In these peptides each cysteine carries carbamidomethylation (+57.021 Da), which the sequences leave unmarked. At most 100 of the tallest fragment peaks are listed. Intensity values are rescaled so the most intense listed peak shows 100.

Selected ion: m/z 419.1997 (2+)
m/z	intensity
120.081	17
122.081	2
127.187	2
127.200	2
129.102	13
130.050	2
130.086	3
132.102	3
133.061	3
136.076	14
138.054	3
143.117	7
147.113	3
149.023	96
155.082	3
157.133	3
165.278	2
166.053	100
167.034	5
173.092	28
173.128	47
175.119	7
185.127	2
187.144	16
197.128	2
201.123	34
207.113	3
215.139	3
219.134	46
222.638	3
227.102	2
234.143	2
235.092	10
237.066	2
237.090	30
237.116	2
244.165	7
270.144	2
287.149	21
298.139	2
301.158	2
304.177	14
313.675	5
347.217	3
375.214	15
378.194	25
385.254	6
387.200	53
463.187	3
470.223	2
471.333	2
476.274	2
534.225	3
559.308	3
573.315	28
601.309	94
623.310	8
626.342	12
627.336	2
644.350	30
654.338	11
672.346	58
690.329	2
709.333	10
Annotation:
166.053,y1
601.309,b5
672.346,b6
387.200,p-CH4SO²⁺
237.090,y2
644.350,a6
173.092,y2-CH4SO
573.315,a5
287.149,b2-NH3
120.081,immonium F
375.214,b3
304.177,b2
654.338,b6-H2O
534.225,y5
347.217,a3
463.187,y4
298.139,int(APE)
470.223,y5-CH4SO
690.329,y6
301.158,b5²⁺
Top hit: FRAPEAM[+15.9949]
Conf.: firm, 98%
Elemental formula: C36H56N10O11S; Precursor error: -0.3 ppm; Explained intensity: 54%

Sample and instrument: Proteins were subjected to digestion with trypsin. Ion dissociation was performed by HCD.